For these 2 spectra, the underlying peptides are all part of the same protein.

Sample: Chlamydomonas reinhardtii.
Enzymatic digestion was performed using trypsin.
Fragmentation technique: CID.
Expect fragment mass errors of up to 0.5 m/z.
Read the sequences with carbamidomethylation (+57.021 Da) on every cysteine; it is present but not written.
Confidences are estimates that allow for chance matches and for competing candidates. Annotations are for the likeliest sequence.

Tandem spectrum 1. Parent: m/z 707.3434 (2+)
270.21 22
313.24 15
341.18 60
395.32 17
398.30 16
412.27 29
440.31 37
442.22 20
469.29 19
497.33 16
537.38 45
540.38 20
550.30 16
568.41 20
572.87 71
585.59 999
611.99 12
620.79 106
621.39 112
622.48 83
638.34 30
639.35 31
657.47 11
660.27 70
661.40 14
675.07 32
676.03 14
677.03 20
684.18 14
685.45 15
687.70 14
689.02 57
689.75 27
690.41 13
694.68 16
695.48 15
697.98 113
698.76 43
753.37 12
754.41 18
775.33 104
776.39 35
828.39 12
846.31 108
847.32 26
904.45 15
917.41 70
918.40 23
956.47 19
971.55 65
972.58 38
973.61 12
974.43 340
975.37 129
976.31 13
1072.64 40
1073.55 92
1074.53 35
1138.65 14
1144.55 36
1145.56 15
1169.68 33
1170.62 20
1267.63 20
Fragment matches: 270.21: b3+, 341.18: b4+, 412.27: a5+, 440.31: b5+, 537.38: y10++, 540.38: a7+, 568.41: b7+, 572.87: y11++, 621.39: b8-H2O+, 639.35: b8+, 660.27: y5+, 661.40: y5+ iso1, 754.41: b9+, 775.33: y6+, 776.39: y6+ iso1, 846.31: y7+, 847.32: y7+ iso1, 917.41: y8+, 918.40: y8+ iso1, 974.43: y9+, 975.37: y9+ iso1, 1073.55: y10+, 1074.53: y10+ iso1, 1144.55: y11+, 1145.56: y11+ iso1, 1267.63: b13+
Shortlist: {"GIVAVGAADCDTHK": 0.99}

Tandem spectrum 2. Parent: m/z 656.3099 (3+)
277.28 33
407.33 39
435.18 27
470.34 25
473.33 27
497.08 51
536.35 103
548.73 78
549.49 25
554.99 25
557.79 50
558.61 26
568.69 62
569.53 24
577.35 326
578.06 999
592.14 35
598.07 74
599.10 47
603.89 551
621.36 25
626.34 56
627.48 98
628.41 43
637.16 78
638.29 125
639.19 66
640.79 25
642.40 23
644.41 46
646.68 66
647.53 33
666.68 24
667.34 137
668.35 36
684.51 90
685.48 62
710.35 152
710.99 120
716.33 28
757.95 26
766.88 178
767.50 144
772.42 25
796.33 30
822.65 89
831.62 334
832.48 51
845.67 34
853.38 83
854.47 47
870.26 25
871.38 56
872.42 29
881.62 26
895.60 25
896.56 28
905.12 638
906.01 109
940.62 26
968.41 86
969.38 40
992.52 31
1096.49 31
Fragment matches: 435.18: b4+, 536.35: y4+, 557.79: b10++, 603.89: y14+++, 627.48: y15+++, 667.34: y5+, 668.35: y5+ iso1, 710.35: y11++, 766.88: y12++, 772.42: b7+, 822.65: b14-H2O++ or y13-H2O++, 831.62: y13++ or b14++, 853.38: y6+, 854.47: y6+ iso1, 871.38: b8+, 872.42: b8+ iso1, 905.12: y14++, 940.62: y15++, 968.41: y7+, 969.38: y7+ iso1, 1096.49: y8+
Shortlist: {"SAFELSHVKDWMETMR": 0.99}

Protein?
protein disulfide-isomerase (CHLRE_07g328150v5, A8IHI1).

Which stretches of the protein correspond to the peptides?
GIVAVGAADCDTHK (78-91), SAFELSHVKDWMETMR (393-408).

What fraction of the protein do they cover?
Coverage 7% (30/453 residues).